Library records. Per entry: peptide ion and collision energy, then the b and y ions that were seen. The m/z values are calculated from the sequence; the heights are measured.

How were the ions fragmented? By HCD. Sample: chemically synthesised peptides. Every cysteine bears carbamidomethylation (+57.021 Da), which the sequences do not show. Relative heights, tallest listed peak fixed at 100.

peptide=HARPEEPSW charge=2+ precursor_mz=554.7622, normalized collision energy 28
```text
mass=205.097, height=66 = y1
mass=209.103, height=15 = b2
mass=292.129, height=24 = y2
mass=360.675, height=14 = b6++
mass=365.204, height=16 = b3
mass=389.182, height=65 = y3
mass=409.201, height=50 = b7++
mass=452.717, height=92 = b8++
mass=591.300, height=21 = b5
mass=720.342, height=100 = b6
mass=904.427, height=68 = b8
mass=971.458, height=36 = y8
```

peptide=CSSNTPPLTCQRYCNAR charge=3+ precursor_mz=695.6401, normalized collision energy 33
```text
mass=175.119, height=4 = y1
mass=248.070, height=13 = b2
mass=335.102, height=5 = b3
mass=449.145, height=2 = b4
mass=550.193, height=2 = b5
mass=564.245, height=2 = y8++
mass=614.769, height=5 = y9++
mass=671.311, height=3 = y10++
mass=683.293, height=2 = y5
mass=719.838, height=25 = y11++
mass=768.364, height=100 = y12++
mass=818.888, height=19 = y13++
mass=875.909, height=15 = y14++
mass=919.425, height=26 = y15++
mass=962.941, height=6 = y16++
```

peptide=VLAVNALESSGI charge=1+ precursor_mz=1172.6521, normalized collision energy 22
```text
mass=284.197, height=5 = b3
mass=363.187, height=2 = y4
mass=383.265, height=6 = b4
mass=492.230, height=7 = y5
mass=497.308, height=11 = b5
mass=568.345, height=67 = b6
mass=605.314, height=16 = y6
mass=676.351, height=19 = y7
mass=681.429, height=72 = b7
mass=790.394, height=37 = y8
mass=810.472, height=100 = b8
mass=889.463, height=14 = y9
mass=897.504, height=46 = b9
mass=960.500, height=14 = y10
mass=984.536, height=35 = b10
mass=1041.557, height=25 = b11
```